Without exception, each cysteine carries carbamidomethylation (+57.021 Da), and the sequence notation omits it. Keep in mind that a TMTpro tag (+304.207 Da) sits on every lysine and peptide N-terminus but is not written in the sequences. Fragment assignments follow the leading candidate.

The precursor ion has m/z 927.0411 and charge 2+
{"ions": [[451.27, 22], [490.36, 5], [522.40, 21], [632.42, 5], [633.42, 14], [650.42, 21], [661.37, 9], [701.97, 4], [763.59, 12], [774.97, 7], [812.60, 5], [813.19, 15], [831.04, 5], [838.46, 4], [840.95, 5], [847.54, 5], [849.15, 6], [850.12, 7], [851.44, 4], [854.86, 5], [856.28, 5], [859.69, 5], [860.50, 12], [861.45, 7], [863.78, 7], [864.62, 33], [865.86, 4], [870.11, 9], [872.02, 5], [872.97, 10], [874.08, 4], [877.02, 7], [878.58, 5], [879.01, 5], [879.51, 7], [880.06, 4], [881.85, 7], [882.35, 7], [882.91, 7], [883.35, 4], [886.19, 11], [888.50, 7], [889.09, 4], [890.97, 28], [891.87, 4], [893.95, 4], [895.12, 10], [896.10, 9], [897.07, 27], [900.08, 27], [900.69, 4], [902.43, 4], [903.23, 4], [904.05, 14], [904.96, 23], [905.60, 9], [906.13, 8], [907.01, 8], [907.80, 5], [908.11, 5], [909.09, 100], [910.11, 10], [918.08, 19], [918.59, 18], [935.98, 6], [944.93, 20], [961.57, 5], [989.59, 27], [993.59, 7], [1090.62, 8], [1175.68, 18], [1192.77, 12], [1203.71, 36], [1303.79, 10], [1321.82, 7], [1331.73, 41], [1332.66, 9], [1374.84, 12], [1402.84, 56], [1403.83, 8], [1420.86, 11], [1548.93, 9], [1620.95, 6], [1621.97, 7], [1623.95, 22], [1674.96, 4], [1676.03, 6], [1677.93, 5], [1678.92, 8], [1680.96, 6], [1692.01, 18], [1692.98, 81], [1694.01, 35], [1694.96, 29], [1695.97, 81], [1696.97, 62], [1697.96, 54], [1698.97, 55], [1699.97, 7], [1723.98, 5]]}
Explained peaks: 451.27: y1; 522.40: y2; 650.42: y3; 763.59: y4; 864.62: y5; 993.59: y6; 1192.77: y8; 1321.82: y9; 860.50: b5; 989.59: b6; 1090.62: b7; 1203.71: b8; 1331.73: b9; 1402.84: b10; 632.42: y3-18; 847.54: y5-17; 961.57: a6; 1374.84: a10; 633.42: a3 or y3-17; 661.37: b3 or y9^2+; 1175.68: y8-17 or a8; 1303.79: y9-18 or a9; 918.08: parent-18^2+; 861.45: b5 isotope; 1332.66: b9 isotope; 1403.83: b10 isotope
Call: AREAQETIQAK (near certain)
Explained intensity: 29%
Bond coverage: 8 of 10
Protein: Heparin binding hemagglutinin HbhA (KY5_3754c, A0A291QAW6)
Position in protein: 68-78

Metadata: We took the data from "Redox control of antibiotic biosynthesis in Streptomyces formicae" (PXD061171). Species sampled: Streptomyces formicae. Recorded for this sample: material: whole-cell biomass; medium: SFM agar; time: 5 days growth. The protein sample was treated with trypsin for digestion. These are CID spectra acquired on Orbitrap Eclipse. Fragment tolerance: 0.5 m/z.